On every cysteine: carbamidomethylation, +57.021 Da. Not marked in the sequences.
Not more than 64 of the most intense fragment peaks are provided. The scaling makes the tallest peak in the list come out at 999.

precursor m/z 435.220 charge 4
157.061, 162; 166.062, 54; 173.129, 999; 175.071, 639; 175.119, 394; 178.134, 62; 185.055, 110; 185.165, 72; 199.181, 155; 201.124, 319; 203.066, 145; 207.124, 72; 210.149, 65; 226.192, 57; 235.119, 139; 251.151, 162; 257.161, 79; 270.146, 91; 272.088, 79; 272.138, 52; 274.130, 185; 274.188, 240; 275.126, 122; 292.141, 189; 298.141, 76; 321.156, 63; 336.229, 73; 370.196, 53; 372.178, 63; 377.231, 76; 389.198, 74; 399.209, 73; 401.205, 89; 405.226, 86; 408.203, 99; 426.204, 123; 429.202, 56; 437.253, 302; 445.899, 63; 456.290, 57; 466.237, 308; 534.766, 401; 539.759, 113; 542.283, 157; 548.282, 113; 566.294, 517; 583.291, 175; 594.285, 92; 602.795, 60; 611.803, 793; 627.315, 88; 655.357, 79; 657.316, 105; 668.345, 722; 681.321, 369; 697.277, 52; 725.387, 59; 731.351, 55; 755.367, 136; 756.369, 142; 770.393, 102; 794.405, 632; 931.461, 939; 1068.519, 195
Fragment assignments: 175.119 -> y1 +R | 274.188 -> y2 +V | 437.253 -> y3 +Y | 566.294 -> y4 +E | 681.321 -> y5 +D | 794.405 -> y6 +L | 931.461 -> y7 +H | 466.237 -> y7²⁺ | 1068.519 -> y8 +H | 534.766 -> y8²⁺ | 583.291 -> y9²⁺ +P | 389.198 -> y9³⁺ | 611.803 -> y10²⁺ +G | 408.203 -> y10³⁺ | 668.345 -> y11²⁺ +L | 445.899 -> y11³⁺ | 203.066 -> b2 +DS | 257.161 -> y2-NH3 | 548.282 -> y4-H2O | 602.795 -> y10-H2O²⁺ | 185.055 -> b2-H2O | 272.088 -> b3-H2O | 175.071 -> a2 | 173.129 -> internal-SI-CO | 201.124 -> internal-SI | 207.124 -> internal-PH-CO | 235.119 -> internal-PH | 251.151 -> internal-HL | 275.126 -> internal-HH | 292.141 -> internal-GPH | 372.178 -> internal-PHH | 405.226 -> internal-LGPH | 429.202 -> internal-GPHH
Candidate: DSSILGPHHLDEYVR
Estimated confidence: high
Other candidates: nothing close
Cleavages seen: 12 of 14 | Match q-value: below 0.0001 | From protein: Voltage-dependent P/Q-type calcium channel subunit alpha-1A (Cacna1a, P97445) | Location: 1771-1785

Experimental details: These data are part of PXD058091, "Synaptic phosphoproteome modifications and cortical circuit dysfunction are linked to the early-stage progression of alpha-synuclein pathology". The sample was prepared from Mus musculus. Experimental condition: strain: C57; material: sensorimotor cortex homogenate; treatment: alpha-synuclein preformed fibrils; time: 3 months post-injection; extract: phosphopeptide enrichment (PolyMAC). Protein digestion was performed with trypsin. MS instrument: Orbitrap Fusion Lumos | fragmentation: HCD.